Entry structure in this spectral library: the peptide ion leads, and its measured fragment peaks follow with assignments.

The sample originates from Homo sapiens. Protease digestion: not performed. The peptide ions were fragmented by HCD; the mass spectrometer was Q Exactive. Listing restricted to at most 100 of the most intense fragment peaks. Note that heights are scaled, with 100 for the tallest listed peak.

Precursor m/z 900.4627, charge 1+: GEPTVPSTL
1) 70.066 = 13% <imm P>
2) 72.081 = 9% <imm V>
3) 73.066 = 11%
4) 75.045 = 4%
5) 75.056 = 4%
6) 84.081 = 4%
7) 86.097 = 10% <imm L/I>
8) 87.045 = 5%
9) 89.060 = 30%
10) 101.071 = 7%
11) 104.071 = 6%
12) 122.081 = 9%
13) 129.102 = 7%
14) 131.070 = 7%
15) 132.102 = 4% <y1+>
16) 133.086 = 24%
17) 147.102 = 24%
18) 157.097 = 3%
19) 169.061 = 3%
20) 169.134 = 8%
21) 177.112 = 8%
22) 181.097 = 9%
23) 185.092 = 6%
24) 186.087 = 9%
25) 197.129 = 15%
26) 199.108 = 4%
27) 215.139 = 9% <y2-H2O+>
28) 216.134 = 4%
29) 226.119 = 8%
30) 228.134 = 4%
31) 231.098 = 4%
32) 233.149 = 8% <y2+>
33) 268.129 = 4% <internal PST-H2O>
34) 274.103 = 5%
35) 280.165 = 16% <internal PTV-H2O>
36) 283.141 = 8%
37) 284.126 = 4% <b3+>
38) 284.159 = 4% <internal VPS>
39) 285.157 = 5%
40) 286.139 = 11% <internal PST>
41) 298.175 = 7% <internal PTV>
42) 302.134 = 4%
43) 302.171 = 11% <y3-H2O+>
44) 339.202 = 4%
45) 345.179 = 3%
46) 367.161 = 16% <b4-H2O+>
47) 368.229 = 4%
48) 373.171 = 6%
49) 381.214 = 7%
50) 382.209 = 3%
51) 384.225 = 3%
52) 385.171 = 5% <b4+>
53) 396.228 = 6%
54) 397.243 = 4%
55) 399.229 = 8% <y4-H2O+>
56) 401.240 = 25%
57) 417.234 = 100% <y4+>
58) 427.219 = 3% <internal EPTV>
59) 435.332 = 3%
60) 438.236 = 6%
61) 448.221 = 3%
62) 452.265 = 5%
63) 453.344 = 8%
64) 456.247 = 8% <a5+>
65) 466.232 = 34% <b5-H2O+>
66) 471.264 = 3%
67) 483.217 = 6%
68) 484.243 = 29% <b5+>
69) 485.241 = 4%
70) 495.299 = 3%
71) 498.257 = 3%
72) 499.259 = 5%
73) 501.228 = 11%
74) 503.311 = 3%
75) 513.306 = 8%
76) 516.304 = 5% <y5+>
77) 531.809 = 62%
78) 532.311 = 39%
79) 555.277 = 5%
80) 570.328 = 5%
81) 572.304 = 9%
82) 580.315 = 5%
83) 580.819 = 3%
84) 582.288 = 13%
85) 594.333 = 5%
86) 594.833 = 9%
87) 595.336 = 7%
88) 596.330 = 3%
89) 597.317 = 20%
90) 597.821 = 9%
91) 598.375 = 4%
92) 600.299 = 22%
93) 612.297 = 3%
94) 669.395 = 6%
95) 707.371 = 3%
96) 708.377 = 3%
97) 714.403 = 14% <y7+>
98) 725.390 = 4%
99) 746.434 = 3%
100) 864.552 = 3%
ID confidence: 90%

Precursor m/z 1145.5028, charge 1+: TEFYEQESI
1) 86.097 = 5% <imm L/I>
2) 101.071 = 4% <imm Q>
3) 104.071 = 3%
4) 113.060 = 4%
5) 120.081 = 5% <imm F>
6) 122.082 = 5%
7) 129.055 = 3%
8) 129.091 = 6%
9) 129.102 = 4%
10) 131.070 = 17%
11) 131.107 = 3%
12) 136.076 = 6% <imm Y>
13) 145.086 = 3%
14) 147.102 = 100%
15) 149.081 = 13%
16) 158.081 = 3%
17) 183.065 = 3%
18) 185.118 = 5%
19) 203.128 = 14%
20) 217.119 = 5%
21) 219.086 = 3%
22) 219.135 = 5% <y2+>
23) 221.138 = 10%
24) 223.118 = 5%
25) 231.097 = 14% <b2+>
26) 240.098 = 9%
27) 255.123 = 3%
28) 258.109 = 18%
29) 277.118 = 3%
30) 283.145 = 5%
31) 291.144 = 4%
32) 293.113 = 10%
33) 295.176 = 4%
34) 311.140 = 7%
35) 330.166 = 3% <y3-H2O+>
36) 345.142 = 3% <internal QES>
37) 348.175 = 2% <y3+>
38) 360.152 = 3%
39) 367.233 = 3%
40) 369.141 = 5% <internal EQE-H2O>
41) 378.166 = 26% <b3+>
42) 387.153 = 5% <internal EQE>
43) 399.223 = 3%
44) 421.173 = 10% <internal YEQ>
45) 422.170 = 2% <internal EFY-H2O>
46) 438.161 = 3%
47) 440.179 = 8% <internal EFY>
48) 456.175 = 3%
49) 458.224 = 11% <y4-H2O+>
50) 471.175 = 3%
51) 476.237 = 8% <y4+>
52) 489.197 = 3%
53) 497.213 = 3%
54) 498.290 = 5%
55) 513.235 = 7% <a4+>
56) 523.216 = 5% <b4-H2O+>
57) 541.229 = 9% <b4+>
58) 550.216 = 7% <internal YEQE>
59) 568.238 = 7% <internal FYEQ>
60) 577.825 = 26%
61) 578.327 = 19%
62) 584.251 = 3%
63) 587.262 = 3% <y5-H2O+>
64) 588.251 = 3% <y5-NH3+>
65) 605.277 = 4% <y5+>
66) 635.254 = 3%
67) 637.247 = 3%
68) 642.277 = 3% <a5+>
69) 652.261 = 9% <b5-H2O+>
70) 658.281 = 4%
71) 670.270 = 9% <b5+>
72) 672.854 = 3%
73) 687.293 = 3%
74) 697.280 = 7%
75) 732.319 = 3%
76) 733.319 = 3%
77) 763.295 = 3%
78) 768.341 = 3% <y6+>
79) 780.313 = 7% <b6-H2O+>
80) 784.309 = 2%
81) 798.331 = 7% <b6+>
82) 860.455 = 3%
83) 899.376 = 3% <a7+>
84) 909.361 = 6% <b7-H2O+>
85) 915.412 = 2% <y7+>
86) 916.529 = 8%
87) 927.376 = 11% <b7+>
88) 929.575 = 4%
89) 930.567 = 4%
90) 959.539 = 3%
91) 996.390 = 3% <b8-H2O+>
92) 997.516 = 6%
93) 998.494 = 4%
94) 1005.544 = 3%
95) 1006.556 = 7%
96) 1014.403 = 2% <b8+>
97) 1108.561 = 3%
98) 1123.610 = 5%
99) 1127.513 = 3%
100) 1132.520 = 3%
ID confidence: 99%